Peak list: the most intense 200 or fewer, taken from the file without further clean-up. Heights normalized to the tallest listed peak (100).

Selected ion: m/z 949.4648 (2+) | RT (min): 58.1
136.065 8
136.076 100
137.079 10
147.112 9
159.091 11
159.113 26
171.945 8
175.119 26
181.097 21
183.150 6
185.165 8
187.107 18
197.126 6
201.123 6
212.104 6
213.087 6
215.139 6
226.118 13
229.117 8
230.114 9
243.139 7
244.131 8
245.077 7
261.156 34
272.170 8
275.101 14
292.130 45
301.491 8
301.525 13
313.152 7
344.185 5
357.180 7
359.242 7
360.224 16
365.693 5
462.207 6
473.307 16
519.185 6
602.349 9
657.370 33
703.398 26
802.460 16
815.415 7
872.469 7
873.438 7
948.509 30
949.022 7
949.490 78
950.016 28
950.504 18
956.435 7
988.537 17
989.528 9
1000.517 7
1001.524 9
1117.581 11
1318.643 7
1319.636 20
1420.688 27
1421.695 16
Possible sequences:
- SVYQTSDEWVTELVNK - 99%
Modifications: none
Molecular formula: C84H128N20O30
Bonds covered: 12 of 15
Ion assignments: y1 +K (147.112) | y2 +N (261.156) | y3 +V (360.224) | y4 +L (473.307) | y5 +E (602.349) | y6 +T (703.398) | y7 +V (802.460) | y8 +W (988.537) | y9 +E (1117.581) | y11 +SD (1319.636) | y12 +T (1420.688) | b2 +SV (187.107) | y2-NH3 (244.131) | a2 (159.113) | internal-VT (201.123) | internal-QT (230.114) | internal-DE (245.077) | internal-YQ (292.130) | Y immonium (136.076) | W immonium (159.091) | Y immonium M+1 (137.079) | y12 M+1 (1421.695)

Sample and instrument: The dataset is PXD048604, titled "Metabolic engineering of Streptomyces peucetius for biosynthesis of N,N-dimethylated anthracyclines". Sample organism: Streptomyces peucetius subsp. caesius. The proteins were cleaved with trypsin. How were the spectra acquired? On Q Exactive HF, using HCD.